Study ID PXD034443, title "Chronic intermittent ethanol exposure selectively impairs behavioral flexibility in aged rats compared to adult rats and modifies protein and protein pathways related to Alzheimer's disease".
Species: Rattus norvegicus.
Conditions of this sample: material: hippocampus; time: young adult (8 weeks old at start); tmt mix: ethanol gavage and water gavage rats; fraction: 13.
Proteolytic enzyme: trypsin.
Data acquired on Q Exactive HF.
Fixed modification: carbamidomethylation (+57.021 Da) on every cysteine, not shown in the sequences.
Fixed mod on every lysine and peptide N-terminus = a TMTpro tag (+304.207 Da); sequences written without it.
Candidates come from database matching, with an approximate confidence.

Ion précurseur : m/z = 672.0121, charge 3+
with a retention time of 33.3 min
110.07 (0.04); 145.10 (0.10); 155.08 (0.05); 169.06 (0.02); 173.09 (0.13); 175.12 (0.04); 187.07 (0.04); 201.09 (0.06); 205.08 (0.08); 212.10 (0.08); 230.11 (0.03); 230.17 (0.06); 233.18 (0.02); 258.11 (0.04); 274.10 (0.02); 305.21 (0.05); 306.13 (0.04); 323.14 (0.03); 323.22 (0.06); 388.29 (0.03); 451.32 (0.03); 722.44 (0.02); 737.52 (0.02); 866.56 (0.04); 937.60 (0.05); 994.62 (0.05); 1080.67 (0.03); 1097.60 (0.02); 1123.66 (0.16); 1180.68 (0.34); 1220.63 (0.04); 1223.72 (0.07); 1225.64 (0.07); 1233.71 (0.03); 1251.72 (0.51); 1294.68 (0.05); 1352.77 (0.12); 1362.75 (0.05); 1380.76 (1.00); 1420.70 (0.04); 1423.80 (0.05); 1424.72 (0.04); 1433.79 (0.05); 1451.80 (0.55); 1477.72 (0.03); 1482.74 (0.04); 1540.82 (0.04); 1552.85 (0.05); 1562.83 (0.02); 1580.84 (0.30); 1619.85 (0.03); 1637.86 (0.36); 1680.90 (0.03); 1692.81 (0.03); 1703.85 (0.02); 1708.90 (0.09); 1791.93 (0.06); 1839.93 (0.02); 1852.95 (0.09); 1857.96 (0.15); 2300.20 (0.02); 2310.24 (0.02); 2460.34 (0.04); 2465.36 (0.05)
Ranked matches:
1) KEAGEGAEAEGATAD (prob. 0.99)
PTMs: only the fixed ones
Formula: C71[13C]14H138N18[15N]4O33
Monoisotopic mass: 2013.0148 Da
Explained intensity: 79%
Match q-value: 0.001
Species: Rattus norvegicus
Residues whose order the peaks leave open: A14-D15
Ions assigned: 1380.76 [b8], 1451.80 [b9], 1251.72 [b7], 1637.86 [b11], 1180.68 [b6], 1580.84 [b10], 1123.66 [b5], 173.09 [internal AT], 1352.77 [a8], 145.10 [internal AT-CO], 1708.90 [b12], 205.08 [y2], 212.10 [internal GAT-H2O], 1223.72 [a7], 201.09 [internal EA], 1791.93 [b13-H2O], 1552.85 [a10], 1423.80 [a9], 155.08 [internal AT-H2O], 1433.79 [b9-H2O], 937.60 [b3], 305.21 [intact tag], 994.62 [b4], 1362.75 [b8-H2O], 258.11 [internal EAG], 187.07 [y2-H2O], 866.56 [b2], 306.13 [y3], 1233.71 [b7-H2O], 1619.85 [b11-H2O], 230.11 [internal GAT], 1680.90 [a12], 1562.83 [b10-H2O], 737.52 [b1]